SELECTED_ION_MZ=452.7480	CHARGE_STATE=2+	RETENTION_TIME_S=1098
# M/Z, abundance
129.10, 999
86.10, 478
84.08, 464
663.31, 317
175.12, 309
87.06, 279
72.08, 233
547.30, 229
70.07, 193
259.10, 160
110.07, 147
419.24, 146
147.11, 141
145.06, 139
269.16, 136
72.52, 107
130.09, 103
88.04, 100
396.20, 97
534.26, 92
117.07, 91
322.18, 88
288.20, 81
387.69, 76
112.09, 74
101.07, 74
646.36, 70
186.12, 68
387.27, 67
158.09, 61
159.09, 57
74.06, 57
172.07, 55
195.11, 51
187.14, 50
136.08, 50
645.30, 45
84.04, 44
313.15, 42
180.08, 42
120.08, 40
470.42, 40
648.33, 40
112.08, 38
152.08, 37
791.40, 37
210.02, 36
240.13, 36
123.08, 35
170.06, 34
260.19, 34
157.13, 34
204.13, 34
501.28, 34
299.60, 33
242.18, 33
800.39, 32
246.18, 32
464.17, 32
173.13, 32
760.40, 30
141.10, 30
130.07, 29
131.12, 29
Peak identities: 86.10: immonium L/I | 84.08: immonium K-NH3 | 663.31: y5 | 175.12: y1 | 419.24: y3 | 88.04: immonium D | 396.20: y6²⁺ | 534.26: y4 | 387.69: y6-NH3²⁺ | 112.09: immonium R-NH3 | 158.09: y1-NH3 | 645.30: y5-H2O | 84.04: immonium E-H2O | 791.40: y6 | 242.18: b2
First choice: LKEDLMR (prob. 95%)
Modified residues: none | Chemical formula: C38H69N11O12S | Matched intensity: 34% | Backbone bonds with an ion: 5 of 6 | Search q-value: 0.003 | Organism: Nitrospira moscoviensis | Residues whose order the peaks leave open: L5-M6

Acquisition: Species sampled: Nitrospira moscoviensis. The digestion used trypsin. Instrument used: Q Exactive.